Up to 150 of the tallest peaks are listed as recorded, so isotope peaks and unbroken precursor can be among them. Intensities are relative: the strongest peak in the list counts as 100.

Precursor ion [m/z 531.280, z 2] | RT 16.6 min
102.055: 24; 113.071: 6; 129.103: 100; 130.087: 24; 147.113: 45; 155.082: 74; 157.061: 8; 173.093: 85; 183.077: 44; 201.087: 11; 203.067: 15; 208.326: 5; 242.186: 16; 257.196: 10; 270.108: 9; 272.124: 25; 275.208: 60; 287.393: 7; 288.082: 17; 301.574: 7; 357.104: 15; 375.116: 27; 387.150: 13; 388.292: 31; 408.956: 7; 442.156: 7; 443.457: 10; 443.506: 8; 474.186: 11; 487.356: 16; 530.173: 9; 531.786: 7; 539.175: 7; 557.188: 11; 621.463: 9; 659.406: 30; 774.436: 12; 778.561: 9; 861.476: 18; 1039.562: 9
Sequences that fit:
1. EASDGDVIKK [0.99]
Mods: none
Chemical formula: C44H76N12O18
Calculated monoisotopic mass: 1060.5401 Da
Explained intensity: 76%
What each peak is:
102.055,a1
129.103,y1-H2O
130.087,y1-NH3
147.113,y1
173.093,a2
183.077,b2-H2O
201.087,b2
203.067,SD internal
242.186,IK internal
257.196,y2-H2O
270.108,b3-H2O
272.124,GDV internal
275.208,y2
288.082,DGD internal
375.116,SDGD internal
387.150,DGDV internal
388.292,y3
442.156,b5-H2O
487.356,y4
557.188,b6-H2O
659.406,y6
774.436,y7
861.476,y8

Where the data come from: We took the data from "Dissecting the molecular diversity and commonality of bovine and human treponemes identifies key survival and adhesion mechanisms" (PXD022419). Experimental condition: material: cell pellet. Proteolysis: trypsin. Instrument for these spectra: Q Exactive.